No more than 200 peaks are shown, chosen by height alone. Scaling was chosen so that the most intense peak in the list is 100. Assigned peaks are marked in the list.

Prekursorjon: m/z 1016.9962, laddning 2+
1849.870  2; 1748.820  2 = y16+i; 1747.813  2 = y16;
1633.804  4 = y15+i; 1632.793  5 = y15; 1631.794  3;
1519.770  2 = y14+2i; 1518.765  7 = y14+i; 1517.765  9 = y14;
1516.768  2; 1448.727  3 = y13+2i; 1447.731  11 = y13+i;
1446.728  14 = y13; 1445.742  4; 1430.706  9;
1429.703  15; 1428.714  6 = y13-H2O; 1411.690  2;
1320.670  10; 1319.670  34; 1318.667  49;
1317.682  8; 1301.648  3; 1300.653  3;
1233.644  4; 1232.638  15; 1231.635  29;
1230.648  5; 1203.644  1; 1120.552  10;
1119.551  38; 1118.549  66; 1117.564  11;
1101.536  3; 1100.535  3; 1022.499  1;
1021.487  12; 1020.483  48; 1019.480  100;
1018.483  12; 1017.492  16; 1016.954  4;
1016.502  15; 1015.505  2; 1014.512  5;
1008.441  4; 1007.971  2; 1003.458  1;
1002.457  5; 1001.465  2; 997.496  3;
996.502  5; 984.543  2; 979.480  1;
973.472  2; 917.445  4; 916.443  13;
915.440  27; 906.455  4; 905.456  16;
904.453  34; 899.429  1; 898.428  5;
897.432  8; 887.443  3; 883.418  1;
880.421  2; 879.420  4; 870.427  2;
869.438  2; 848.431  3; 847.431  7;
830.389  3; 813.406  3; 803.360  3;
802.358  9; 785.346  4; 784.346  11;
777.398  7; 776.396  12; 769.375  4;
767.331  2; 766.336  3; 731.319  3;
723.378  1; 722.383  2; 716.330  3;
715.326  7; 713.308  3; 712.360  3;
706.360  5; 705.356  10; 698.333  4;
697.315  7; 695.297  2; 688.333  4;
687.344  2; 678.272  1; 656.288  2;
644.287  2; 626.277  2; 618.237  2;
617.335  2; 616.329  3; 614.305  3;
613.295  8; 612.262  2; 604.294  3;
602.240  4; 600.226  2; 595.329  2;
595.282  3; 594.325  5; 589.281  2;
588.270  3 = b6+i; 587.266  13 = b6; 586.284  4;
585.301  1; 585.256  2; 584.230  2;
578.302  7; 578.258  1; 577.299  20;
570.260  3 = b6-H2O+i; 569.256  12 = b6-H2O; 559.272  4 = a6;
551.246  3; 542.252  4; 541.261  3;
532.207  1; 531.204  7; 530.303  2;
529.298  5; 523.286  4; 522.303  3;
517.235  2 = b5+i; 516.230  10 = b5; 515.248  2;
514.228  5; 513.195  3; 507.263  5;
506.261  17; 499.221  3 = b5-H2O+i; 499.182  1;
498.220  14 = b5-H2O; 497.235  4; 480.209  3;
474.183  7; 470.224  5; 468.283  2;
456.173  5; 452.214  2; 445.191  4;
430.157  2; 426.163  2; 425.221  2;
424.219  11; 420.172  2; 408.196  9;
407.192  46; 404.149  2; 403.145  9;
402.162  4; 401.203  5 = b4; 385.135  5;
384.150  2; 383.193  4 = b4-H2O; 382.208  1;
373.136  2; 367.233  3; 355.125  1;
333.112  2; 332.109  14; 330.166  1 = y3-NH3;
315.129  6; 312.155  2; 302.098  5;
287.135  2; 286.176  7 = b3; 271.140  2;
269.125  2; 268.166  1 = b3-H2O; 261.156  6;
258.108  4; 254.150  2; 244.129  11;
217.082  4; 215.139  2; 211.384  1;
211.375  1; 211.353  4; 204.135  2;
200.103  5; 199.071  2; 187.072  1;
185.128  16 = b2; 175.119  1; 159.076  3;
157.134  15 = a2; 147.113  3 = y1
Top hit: IATDN[Deamidated]AFDLTGPVIC[Carbamidomethyl]PEAK
Assignment confidence: 20%
Lower-ranked matches: IATDAN[Deamidated]FDLTGPVIC[Carbamidomethyl]PEAK (prob. 15%)
Precursor neutral mass: 2031.978 Da

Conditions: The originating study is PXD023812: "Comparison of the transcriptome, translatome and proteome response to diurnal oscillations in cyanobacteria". The biological material was derived from Synechocystis sp. PCC 6803 substr. GT-I. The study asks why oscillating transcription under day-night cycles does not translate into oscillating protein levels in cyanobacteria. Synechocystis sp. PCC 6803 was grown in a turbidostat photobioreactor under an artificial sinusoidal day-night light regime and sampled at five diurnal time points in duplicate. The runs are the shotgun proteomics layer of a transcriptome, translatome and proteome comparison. The sample: strain: PCC 6803 substrain GT-I; material: cells; medium: BG-11; setting: turbidostat photobioreactor, artificial day-night light regime, 7% CO2. Proteins were digested with trypsin. The mass spectrometer used was Q Exactive HF, with HCD as the fragmentation method.